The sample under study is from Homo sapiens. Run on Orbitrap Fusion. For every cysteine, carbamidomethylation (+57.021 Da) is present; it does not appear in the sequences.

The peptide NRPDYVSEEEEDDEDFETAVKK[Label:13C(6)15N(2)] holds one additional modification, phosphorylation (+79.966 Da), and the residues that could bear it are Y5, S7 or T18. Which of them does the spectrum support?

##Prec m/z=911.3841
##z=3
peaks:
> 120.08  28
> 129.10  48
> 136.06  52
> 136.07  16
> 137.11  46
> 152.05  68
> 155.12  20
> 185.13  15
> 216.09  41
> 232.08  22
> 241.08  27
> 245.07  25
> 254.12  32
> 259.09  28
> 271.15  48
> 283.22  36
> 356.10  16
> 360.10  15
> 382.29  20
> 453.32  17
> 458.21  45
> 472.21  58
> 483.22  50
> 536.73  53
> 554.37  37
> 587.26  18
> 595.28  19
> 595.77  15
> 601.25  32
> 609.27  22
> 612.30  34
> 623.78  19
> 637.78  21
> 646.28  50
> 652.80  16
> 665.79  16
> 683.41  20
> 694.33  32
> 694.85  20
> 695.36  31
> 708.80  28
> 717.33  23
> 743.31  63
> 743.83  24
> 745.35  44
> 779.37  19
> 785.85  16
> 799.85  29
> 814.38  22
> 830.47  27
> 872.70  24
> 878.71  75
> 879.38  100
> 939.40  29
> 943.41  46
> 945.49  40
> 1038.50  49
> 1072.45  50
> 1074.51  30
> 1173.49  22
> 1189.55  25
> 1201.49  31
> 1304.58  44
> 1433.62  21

The ions b(5) at 646.28 and b(6) at 745.35 fit S7 and not Y5. Ion evidence (y(5) at 554.37, y(8) at 945.49 and y(11) at 1304.58) fits S7, not T18. The peptide is NRPDYVS[Phospho]EEEEDDEDFETAVKK[Label:13C(6)15N(2)]; the site is S7.

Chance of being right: 99%
Fragment assignments: 120.08 = Imm-F; 136.07 = Imm-Y; 137.11 = y(1)-H2O; 155.12 = y(1); 241.08 = internal EE-H2O; 245.07 = internal ED; 254.12 = b(2)-NH3; 259.09 = internal EE; 271.15 = b(2); 283.22 = y(2); 360.10 = internal EDD; 382.29 = y(3); 453.32 = y(4); 472.21 = b(8)-H3PO4++; 483.22 = b(4); 536.73 = b(9)-H3PO4++; 554.37 = y(5); 595.28 = y(10)++; 595.77 = y(10)++ isotope; 601.25 = b(10)-H3PO4++; 646.28 = b(5); 652.80 = y(11)++; 683.41 = y(6); 708.80 = y(12)-NH3++; 745.35 = b(6); 814.38 = b(7)-H3PO4; 830.47 = y(7); 878.71 = prec-H3PO4+++; 943.41 = b(8)-H3PO4; 945.49 = y(8); 1072.45 = b(9)-H3PO4; 1189.55 = y(10); 1201.49 = b(10)-H3PO4; 1304.58 = y(11); 1433.62 = y(12)